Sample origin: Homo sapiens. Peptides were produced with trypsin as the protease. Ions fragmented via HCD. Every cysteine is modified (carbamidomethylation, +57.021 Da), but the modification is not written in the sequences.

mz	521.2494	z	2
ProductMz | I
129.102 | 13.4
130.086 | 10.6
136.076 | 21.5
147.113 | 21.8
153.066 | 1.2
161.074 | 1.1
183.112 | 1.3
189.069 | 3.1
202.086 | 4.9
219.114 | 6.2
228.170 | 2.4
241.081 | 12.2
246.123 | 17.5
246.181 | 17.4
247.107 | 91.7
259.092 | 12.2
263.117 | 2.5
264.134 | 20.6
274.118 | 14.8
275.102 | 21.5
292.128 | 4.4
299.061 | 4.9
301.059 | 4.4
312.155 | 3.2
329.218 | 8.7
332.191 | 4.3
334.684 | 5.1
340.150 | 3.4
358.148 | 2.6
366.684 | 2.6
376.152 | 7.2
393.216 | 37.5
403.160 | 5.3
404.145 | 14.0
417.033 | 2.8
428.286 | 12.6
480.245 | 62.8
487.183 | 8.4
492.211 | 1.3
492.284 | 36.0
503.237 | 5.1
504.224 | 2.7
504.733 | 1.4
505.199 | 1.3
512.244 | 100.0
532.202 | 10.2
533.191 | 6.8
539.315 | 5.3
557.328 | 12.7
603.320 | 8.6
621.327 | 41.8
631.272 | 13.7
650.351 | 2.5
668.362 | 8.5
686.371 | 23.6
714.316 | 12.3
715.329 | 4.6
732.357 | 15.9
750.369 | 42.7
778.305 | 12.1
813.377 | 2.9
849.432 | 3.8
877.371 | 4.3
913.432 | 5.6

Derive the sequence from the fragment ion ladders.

Precursor neutral mass is 1040.484 Da (m/z 521.2494, charge state 2+).

y ladder, starting at 19.018 for water plus a proton, read from the C-terminus:
y1 147.113: +128.095 = K
y2 246.181: +99.068 = V
y3 393.216: +147.035 = M(+15.99)
y4 492.284: +99.068 = V
y5 621.327: +129.043 = E
y6 750.369: +129.042 = E
y7 913.432: +163.063 = Y
Difference between MH+ and the last y ion: 128.06 = Q

The peptide matched here is QYEEVM[+15.9949]VK; its mass is calculated as 1040.485 Da.

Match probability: 0.99
Identified fragments: 147.11 (y1) | 246.18 (y2) | 393.22 (y3) | 492.28 (y4) | 621.33 (y5) | 750.37 (y6) | 913.43 (y7) | 292.13 (b2) | 129.10 (y1-H2O) | 130.09 (y1-NH3) | 228.17 (y2-H2O) | 329.22 (y3-CH4SO) | 428.29 (y4-CH4SO) | 557.33 (y5-CH4SO) | 603.32 (y5-H2O) | 686.37 (y6-CH4SO) | 732.36 (y6-H2O) | 366.68 (y6-H2O 2+) | 849.43 (y7-CH4SO) | 274.12 (b2-H2O) | 275.10 (b2-NH3) | 403.16 (b3-H2O) | 404.15 (b3-NH3) | 532.20 (b4-H2O) | 533.19 (b4-NH3) | 631.27 (b5-H2O) | 778.31 (b6-H2O) | 877.37 (b7-H2O) | 264.13 (a2) | 512.24 (precursor-H2O 2+) | 241.08 (EE-H2O internal) | 259.09 (EE internal) | 376.15 (EVM[+15.9949] internal) | 505.20 (EEVM[+15.9949] internal) | 136.08 (immonium Y)